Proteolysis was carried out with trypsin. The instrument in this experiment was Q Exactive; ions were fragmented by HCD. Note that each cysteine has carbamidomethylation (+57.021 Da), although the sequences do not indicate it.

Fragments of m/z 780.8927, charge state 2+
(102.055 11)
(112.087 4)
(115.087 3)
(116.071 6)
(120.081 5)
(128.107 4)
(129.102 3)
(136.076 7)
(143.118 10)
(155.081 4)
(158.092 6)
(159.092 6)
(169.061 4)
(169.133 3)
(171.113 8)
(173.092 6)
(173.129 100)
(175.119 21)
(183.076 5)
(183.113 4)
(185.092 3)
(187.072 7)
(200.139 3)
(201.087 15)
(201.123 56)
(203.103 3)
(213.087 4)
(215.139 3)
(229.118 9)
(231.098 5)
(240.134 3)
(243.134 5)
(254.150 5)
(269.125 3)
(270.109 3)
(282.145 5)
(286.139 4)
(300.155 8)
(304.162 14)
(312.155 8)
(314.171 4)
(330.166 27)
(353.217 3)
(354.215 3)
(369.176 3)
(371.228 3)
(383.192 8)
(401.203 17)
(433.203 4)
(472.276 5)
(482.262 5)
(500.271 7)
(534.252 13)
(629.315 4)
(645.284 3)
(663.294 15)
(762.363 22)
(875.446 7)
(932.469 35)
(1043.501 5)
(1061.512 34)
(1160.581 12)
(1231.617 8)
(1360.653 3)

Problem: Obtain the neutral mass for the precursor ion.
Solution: With 1.00728 as the proton mass, (m/z − 1.00728) × 2 = 1559.771 Da.

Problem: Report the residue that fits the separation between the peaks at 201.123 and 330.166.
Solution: Taking the difference yields 129.043, in agreement with glutamate (E), residue mass 129.043.

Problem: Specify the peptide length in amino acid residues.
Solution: Its length is 14 residues.

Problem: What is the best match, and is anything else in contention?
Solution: SLEAVEGLVETEER (very high)

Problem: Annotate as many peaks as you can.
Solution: 102.055 (immonium E), 112.087 (immonium R-17), 143.118 (AV-28 internal), 158.092 (y1-17), 169.061 (EG-18 internal), 171.113 (AV internal), 173.092 (EA-28 internal), 173.129 (a2), 175.119 (y1), 183.076 (EA-18 internal), 183.113 (b2-18), 187.072 (EG internal), 201.087 (EA internal), 201.123 (b2), 203.103 (ET-28 internal), 213.087 (ET-18 internal), 215.139 (LE-28 internal), 229.118 (VE internal), 231.098 (ET internal), 243.134 (LE internal), 282.145 (EAV-18 internal), 286.139 (VEG internal), 300.155 (EAV internal), 304.162 (y2), 312.155 (b3-18), 314.171 (LEA internal), 330.166 (b3), 383.192 (b4-18), 401.203 (b4), 433.203 (y3), 472.276 (a5), 482.262 (b5-18), 500.271 (b5), 534.252 (y4), 629.315 (b6), 645.284 (y5-18), 663.294 (y5), 762.363 (y6), 875.446 (y7), 932.469 (y8), 1043.501 (y9-18), 1061.512 (y9), 1160.581 (y10), 1231.617 (y11), 1360.653 (y12)